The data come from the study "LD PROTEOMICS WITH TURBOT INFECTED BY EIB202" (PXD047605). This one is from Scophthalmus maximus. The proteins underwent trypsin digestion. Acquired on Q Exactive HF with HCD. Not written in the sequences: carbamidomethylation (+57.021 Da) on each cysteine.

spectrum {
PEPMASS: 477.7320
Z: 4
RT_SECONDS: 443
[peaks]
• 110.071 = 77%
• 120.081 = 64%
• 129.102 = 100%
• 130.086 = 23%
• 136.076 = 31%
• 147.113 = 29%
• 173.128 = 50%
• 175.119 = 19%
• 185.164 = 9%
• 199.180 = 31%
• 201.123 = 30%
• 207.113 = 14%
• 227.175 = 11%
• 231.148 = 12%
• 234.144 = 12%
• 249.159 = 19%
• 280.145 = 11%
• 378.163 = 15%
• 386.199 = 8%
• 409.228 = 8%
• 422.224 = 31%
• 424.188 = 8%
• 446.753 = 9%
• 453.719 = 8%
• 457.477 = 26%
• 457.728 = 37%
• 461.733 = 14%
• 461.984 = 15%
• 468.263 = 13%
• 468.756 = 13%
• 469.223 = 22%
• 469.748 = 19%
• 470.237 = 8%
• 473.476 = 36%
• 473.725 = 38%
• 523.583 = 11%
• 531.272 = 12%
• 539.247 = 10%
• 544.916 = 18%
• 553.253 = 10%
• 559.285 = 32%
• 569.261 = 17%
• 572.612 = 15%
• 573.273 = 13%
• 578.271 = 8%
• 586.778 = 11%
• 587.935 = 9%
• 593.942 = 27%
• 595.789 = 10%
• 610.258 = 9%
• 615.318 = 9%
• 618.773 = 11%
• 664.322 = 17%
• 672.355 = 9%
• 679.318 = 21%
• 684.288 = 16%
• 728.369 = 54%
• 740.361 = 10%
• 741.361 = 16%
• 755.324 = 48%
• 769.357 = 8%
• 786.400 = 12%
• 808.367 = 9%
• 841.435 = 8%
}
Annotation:
y1+ 147.113
y2+ 234.144
y4+ 422.224
y5+ 559.285
y5++ 280.145
y6+ 672.355
y7+ 786.400
y9++ 531.272
y10++ 595.789
y11++ 664.322
y14+++ 544.916
y15+++ 593.942
b7++ 424.188
b10++ 618.773
b15+++ 587.935
y1-H2O+ 129.102
y1-NH3+ 130.086
y10-H2O++ 586.778
y14-NH3++ 808.367
b10-NH3++ 610.258
p-CH4SO++++ 461.733
p-NH3++++ 473.476
imm. H 110.071
imm. F 120.081
p-CH4SO++++ iso1 461.984
p-NH3++++ iso1 473.725
Match: KFSAM[Oxidation]HEFQNLHSTSK
P(correct): 99%
Calculated monoisotopic mass: 1906.8996 Da | Mass error: -0.4 ppm | Intensity explained: 48% | Precursor neutral mass: 1906.899 Da | Order not shown by the fragments: S3-M5, F8-Q9, S13-T14